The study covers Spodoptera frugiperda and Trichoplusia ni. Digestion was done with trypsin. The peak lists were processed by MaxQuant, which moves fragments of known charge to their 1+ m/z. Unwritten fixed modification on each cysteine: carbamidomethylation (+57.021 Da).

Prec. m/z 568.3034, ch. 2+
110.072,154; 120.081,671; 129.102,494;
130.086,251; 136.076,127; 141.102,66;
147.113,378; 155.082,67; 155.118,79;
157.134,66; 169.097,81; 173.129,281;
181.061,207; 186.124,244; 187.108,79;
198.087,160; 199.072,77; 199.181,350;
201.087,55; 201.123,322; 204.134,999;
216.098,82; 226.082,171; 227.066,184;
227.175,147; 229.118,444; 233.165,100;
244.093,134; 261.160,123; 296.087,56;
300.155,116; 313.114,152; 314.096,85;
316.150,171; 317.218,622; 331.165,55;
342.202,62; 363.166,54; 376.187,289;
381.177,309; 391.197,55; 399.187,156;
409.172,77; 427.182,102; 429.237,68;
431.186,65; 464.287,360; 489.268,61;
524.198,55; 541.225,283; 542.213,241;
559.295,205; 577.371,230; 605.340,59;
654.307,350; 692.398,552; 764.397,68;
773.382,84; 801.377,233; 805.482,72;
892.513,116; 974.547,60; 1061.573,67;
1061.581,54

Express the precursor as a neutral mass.
It comes to 1134.592 Da, via (m/z − 1.00728) × 2.

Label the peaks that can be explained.
147.11 = y1, 204.13 = y2, 317.22 = y3, 464.29 = y4, 577.37 = y5, 692.40 = y6, 805.48 = y7, 892.51 = y8, 244.09 = b2, 129.10 = y1-H2O, 130.09 = y1-NH3, 186.12 = y2-H2O, 187.11 = y2-NH3, 226.08 = b2-H2O, 227.07 = b2-NH3, 313.11 = b3-H2O, 314.10 = b3-NH3, 427.18 = b4-NH3, 541.23 = b5-H2O, 542.21 = b5-NH3, 654.31 = b6-H2O, 801.38 = b7-H2O, 216.10 = a2, 559.30 = precursor-H2O++, 173.13 = internal SI-CO, 201.12 = internal SI, 229.12 = internal ID, 233.17 = internal LF-CO, 261.16 = internal LF, 316.15 = internal DSI, 342.20 = internal IDL, 376.19 = internal DLF, 429.24 = internal SIDL, 489.27 = internal IDLF, 120.08 = immonium F

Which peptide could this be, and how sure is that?
QDSIDLFLGK (0.99)

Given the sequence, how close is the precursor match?
By calculation the m/z is 568.3033, which means an error of +0.1 ppm.

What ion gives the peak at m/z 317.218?
At m/z 317.218 the ion is y3, which denotes the last 3 residues (LGK), charge 1+.

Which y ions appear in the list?
y1, y2, y3, y4, y5, y6, y7 and y8.